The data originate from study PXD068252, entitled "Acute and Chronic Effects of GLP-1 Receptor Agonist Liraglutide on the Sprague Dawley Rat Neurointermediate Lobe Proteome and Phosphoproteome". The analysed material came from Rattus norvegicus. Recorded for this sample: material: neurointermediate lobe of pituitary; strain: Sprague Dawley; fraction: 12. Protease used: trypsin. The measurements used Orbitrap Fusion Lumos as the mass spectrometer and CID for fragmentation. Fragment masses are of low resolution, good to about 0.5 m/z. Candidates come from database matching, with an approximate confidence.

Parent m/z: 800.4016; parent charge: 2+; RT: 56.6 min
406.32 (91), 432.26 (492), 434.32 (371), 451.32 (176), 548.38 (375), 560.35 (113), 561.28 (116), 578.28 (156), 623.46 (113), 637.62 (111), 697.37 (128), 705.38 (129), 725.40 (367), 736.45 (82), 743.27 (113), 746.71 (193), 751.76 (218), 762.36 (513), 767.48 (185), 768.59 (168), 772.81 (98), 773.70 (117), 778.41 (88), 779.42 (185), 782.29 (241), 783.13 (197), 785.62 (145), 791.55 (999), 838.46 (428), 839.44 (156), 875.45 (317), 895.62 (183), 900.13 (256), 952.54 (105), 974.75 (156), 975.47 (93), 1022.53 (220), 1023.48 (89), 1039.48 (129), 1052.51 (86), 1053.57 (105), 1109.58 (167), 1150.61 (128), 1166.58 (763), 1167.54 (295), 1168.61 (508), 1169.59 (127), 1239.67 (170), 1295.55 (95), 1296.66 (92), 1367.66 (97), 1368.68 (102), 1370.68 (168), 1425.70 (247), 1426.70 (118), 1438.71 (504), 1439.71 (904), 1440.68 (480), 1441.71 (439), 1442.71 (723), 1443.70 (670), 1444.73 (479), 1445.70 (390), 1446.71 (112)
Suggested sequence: [+304.2071]-EGSFLGGSEAGER (confidence 0.99)
Mods: a TMTpro tag on the N-terminus
Mass error: +1.6 ppm
Cleavages seen: 11 of 12
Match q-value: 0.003
Peptide ends: one end was not made by the enzyme
Stretches of unproven order: G11-E12
Ion assignments:
432.26: y4
561.28: y5
705.38: y7
762.36: y8
875.45: y9
1022.53: y10
1109.58: y11
1166.58: y12
434.32: b1
578.28: b3
725.40: b4
838.46: b5
895.62: b6
952.54: b7
1039.48: b8
1168.61: b9
1239.67: b10
1425.70: b12
560.35: b3-H2O
1150.61: b9-H2O
406.32: a1
697.37: a4
791.55: precursor-H2O++
839.44: b5 13C
1023.48: y10 13C
1167.54: y12 13C
1169.59: b9 13C
1426.70: b12 13C